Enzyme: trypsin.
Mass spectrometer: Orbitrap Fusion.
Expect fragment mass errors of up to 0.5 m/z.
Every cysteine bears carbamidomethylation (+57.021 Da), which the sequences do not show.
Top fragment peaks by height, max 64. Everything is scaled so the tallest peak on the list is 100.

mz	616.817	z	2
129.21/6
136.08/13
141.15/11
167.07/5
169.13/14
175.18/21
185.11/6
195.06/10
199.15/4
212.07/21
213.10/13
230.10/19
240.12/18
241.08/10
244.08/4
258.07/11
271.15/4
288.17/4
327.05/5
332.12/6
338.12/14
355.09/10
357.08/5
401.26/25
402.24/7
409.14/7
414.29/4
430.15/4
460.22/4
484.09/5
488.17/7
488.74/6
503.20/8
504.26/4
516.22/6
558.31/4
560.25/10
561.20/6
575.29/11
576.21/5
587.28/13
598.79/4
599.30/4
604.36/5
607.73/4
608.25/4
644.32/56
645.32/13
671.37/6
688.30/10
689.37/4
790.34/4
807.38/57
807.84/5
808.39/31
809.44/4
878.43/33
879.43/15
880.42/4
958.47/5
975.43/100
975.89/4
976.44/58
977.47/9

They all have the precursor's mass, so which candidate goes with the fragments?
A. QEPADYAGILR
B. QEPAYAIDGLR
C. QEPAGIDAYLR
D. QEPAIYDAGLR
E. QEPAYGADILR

The answer is E, QEPAYGADILR.

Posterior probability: 99%
Identified fragments: 175.18 -> y1 | 288.17 -> y2 | 401.26 -> y3 | 516.22 -> y4 | 587.28 -> y5 | 644.32 -> y6 | 807.38 -> y7 | 878.43 -> y8 | 975.43 -> y9 | 258.07 -> b2 | 355.09 -> b3 | 271.15 -> y2-NH3 | 790.34 -> y7-NH3 | 958.47 -> y9-NH3 | 240.12 -> b2-H2O | 338.12 -> b3-NH3 | 409.14 -> b4-NH3 | 230.10 -> a2 | 327.05 -> a3 | 607.73 -> precursor-H2O²⁺ | 136.08 -> immonium Y | 402.24 -> y3 isotope | 645.32 -> y6 isotope | 879.43 -> y8 isotope